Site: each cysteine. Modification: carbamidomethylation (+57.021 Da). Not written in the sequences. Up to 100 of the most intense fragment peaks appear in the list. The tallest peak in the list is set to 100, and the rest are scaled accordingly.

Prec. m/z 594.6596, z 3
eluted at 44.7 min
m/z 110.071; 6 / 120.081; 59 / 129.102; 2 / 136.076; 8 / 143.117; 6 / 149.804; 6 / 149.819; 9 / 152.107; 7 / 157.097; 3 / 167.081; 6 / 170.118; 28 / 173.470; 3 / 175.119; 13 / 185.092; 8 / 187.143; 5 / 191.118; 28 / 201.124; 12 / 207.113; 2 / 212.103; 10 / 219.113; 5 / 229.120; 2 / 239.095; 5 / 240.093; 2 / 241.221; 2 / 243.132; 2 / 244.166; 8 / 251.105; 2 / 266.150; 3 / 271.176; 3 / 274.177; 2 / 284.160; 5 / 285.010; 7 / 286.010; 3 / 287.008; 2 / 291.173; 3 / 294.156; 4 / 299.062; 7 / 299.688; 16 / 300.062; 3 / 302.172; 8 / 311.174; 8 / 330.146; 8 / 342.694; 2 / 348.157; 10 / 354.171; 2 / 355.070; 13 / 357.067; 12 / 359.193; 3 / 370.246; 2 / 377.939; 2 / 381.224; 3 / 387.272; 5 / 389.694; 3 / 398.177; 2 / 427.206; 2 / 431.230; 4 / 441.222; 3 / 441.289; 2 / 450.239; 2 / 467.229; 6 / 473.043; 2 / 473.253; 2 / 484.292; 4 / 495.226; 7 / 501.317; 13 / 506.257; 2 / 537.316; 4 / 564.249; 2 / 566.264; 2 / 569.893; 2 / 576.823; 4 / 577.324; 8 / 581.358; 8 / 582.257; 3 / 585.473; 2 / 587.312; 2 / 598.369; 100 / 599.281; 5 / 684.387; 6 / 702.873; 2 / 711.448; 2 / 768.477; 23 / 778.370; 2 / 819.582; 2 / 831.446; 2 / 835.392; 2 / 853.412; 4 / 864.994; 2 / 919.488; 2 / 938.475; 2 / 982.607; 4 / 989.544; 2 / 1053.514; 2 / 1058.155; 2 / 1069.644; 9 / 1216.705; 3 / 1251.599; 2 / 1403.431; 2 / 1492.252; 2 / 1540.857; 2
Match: AFPSYFSK[hydroxyisobutyryl]GIPNVLR
Assignment confidence: probable, 90%
Mass error: +3.2 ppm
Explained intensity: 59%
Bonds covered: 10 of 14
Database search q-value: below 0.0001
From protein: Cytochrome b-c1 complex subunit 8 (Uqcrq, Q9CQ69)
Residues: 26-40
Labelled peaks:
175.119 → y1
387.272 → y3
501.317 → y4
598.369 → y5
299.688 → y5++
711.448 → y6
768.477 → y7
982.607 → y8
1069.644 → y9
1216.705 → y10
219.113 → b2
566.264 → b5
271.176 → y2-NH3
370.246 → y3-NH3
484.292 → y4-NH3
291.173 → y5-NH3++
1053.514 → b9-H2O
191.118 → a2
157.097 → int(PS-CO)
167.081 → int(PS-H2O)
185.092 → int(PS)
212.103 → int(PN)
251.105 → int(SY)
274.177 → int(SK[hydroxyisobutyryl]-CO)
284.160 → int(SK[hydroxyisobutyryl]-H2O)
302.172 → int(SK[hydroxyisobutyryl])
311.174 → int(PNV)
330.146 → int(PSY-H2O)
348.157 → int(PSY)
359.193 → int(SK[hydroxyisobutyryl]G)
495.226 → int(FPSY)
582.257 → int(PSYFS)
120.081 → imm(F)
136.076 → imm(Y)

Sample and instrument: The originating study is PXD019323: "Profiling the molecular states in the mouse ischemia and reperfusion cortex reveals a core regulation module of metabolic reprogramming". This sample is of Mus musculus origin. Proteins were cut into peptides with trypsin. Spectra were acquired by HCD fragmentation; the instrument was Q Exactive Plus.